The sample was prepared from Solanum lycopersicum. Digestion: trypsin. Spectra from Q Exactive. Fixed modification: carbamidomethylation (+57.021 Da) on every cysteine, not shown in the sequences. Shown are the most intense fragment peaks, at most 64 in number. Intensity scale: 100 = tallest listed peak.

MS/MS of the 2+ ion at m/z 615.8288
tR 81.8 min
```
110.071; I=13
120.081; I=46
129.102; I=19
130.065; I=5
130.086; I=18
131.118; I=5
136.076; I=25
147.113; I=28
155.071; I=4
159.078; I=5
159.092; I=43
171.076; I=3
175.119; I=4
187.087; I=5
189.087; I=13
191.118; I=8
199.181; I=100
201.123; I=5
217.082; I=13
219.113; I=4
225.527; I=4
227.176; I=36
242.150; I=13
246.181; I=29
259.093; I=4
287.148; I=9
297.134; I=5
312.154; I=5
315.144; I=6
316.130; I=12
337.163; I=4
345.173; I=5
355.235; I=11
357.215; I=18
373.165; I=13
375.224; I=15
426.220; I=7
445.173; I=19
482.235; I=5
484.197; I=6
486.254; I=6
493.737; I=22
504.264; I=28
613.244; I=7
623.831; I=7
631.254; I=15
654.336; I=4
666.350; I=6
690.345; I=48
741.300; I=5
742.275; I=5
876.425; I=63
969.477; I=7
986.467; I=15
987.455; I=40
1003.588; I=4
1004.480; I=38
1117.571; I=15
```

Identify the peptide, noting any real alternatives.
ILQWWEEVK
Est. probability: 0.99

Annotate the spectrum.
199.18 a2
876.43 y6
690.35 y5
159.09 Imm-W
987.46 y7-NH3
1004.48 y7
227.18 b2
246.18 y2
147.11 y1
504.26 y4
493.74 y7-H2O(2+)
445.17 int. WEE
129.10 y1-H2O
357.22 y3-H2O
130.09 y1-NH3
375.22 y3
986.47 y7-H2O
1117.57 y8
631.25 int. WWEE
242.15 int. LQ
373.17 int. WW
316.13 int. WE
355.24 b3
287.15 int. QW-CO
486.25 y4-H2O
315.14 int. QW
345.17 int. WW-CO
259.09 int. EE
337.16 y5-NH3(2+)